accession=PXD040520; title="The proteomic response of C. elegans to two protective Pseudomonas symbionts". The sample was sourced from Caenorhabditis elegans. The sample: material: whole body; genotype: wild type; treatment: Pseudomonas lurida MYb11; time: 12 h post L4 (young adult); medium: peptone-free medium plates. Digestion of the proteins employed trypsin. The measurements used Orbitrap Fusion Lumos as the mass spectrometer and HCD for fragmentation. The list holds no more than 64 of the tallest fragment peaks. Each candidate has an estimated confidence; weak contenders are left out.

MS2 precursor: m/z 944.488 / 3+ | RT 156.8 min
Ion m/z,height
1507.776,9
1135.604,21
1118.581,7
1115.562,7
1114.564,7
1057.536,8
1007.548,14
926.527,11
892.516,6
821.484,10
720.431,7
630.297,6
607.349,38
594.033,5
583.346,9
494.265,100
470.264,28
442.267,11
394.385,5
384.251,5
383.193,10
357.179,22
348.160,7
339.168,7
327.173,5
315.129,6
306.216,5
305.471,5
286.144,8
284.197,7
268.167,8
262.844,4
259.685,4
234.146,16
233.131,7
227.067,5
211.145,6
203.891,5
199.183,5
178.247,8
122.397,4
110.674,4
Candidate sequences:
1) ADLGIIC(cam)GSGLGPIGDTVQDATILPYSK (confidence 0.99)
Mods: carbamidomethylation on C7
Molecular formula: C124H203N31O42S
Theoretical neutral mass: 2830.4423 Da
Matched intensity: 79%
Cleavages seen: 14 of 27
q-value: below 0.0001
Species: Caenorhabditis elegans
Order not fixed by the main ion series: A1-G4, C7-L11, P13-I14, G15-V18, P25-Y26, S27-K28
Assigned peaks: 234.146 = y2 | 494.265 = y4 | 607.349 = y5 | 720.431 = y6 | 821.484 = y7 | 892.516 = y8 | 1007.548 = y9 | 1135.604 = y10 | 1507.776 = y14 | 357.179 = b4 | 470.264 = b5 | 583.346 = b6 | 1057.536 = b11 | 1114.564 = b12 | 1118.581 = y10-NH3 | 339.168 = b4-H2O | 442.267 = a5 | 211.145 = int(PI) | 268.167 = int(LGP) | 284.197 = int(LGI) | 286.144 = int(DLG) | 348.160 = int(PYS) | 383.193 = int(PIGD) | 1115.562 = b12 isotope